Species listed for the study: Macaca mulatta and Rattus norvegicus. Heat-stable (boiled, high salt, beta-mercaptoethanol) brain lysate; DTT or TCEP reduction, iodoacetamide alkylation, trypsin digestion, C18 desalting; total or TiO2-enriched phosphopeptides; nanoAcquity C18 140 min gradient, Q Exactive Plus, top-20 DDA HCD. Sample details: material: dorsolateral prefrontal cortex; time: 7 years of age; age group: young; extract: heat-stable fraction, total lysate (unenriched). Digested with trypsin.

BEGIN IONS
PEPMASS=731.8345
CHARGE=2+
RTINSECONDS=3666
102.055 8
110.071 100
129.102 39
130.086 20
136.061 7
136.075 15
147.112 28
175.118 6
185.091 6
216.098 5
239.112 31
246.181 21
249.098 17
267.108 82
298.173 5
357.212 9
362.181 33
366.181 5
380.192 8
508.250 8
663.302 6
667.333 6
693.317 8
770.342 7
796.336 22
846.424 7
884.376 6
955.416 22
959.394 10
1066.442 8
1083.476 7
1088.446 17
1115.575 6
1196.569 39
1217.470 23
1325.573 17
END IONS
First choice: HELQANCYEEVK
ID confidence: 99%
Mods: none
Theoretical neutral mass: 1461.6558 Da
Error: -0.9 ppm
Backbone bonds with an ion: 11 of 11
Neutral mass: 1461.654 Da
Residues the ladder does not order: none
Annotated peaks: 147.112 (y1); 246.181 (y2); 667.333 (y5); 770.342 (y6); 884.376 (y7); 955.416 (y8); 1083.476 (y9); 1196.569 (y10); 663.302 (y11++); 267.108 (b2); 380.192 (b3); 508.250 (b4); 796.336 (b7); 959.394 (b8); 1088.446 (b9); 1217.470 (b10); 129.102 (y1-H2O); 130.086 (y1-NH3); 357.212 (y3-H2O); 1066.442 (y9-NH3); 249.098 (b2-H2O); 362.181 (b3-H2O); 239.112 (a2); 102.055 (immonium E); 110.071 (immonium H); 136.075 (immonium Y)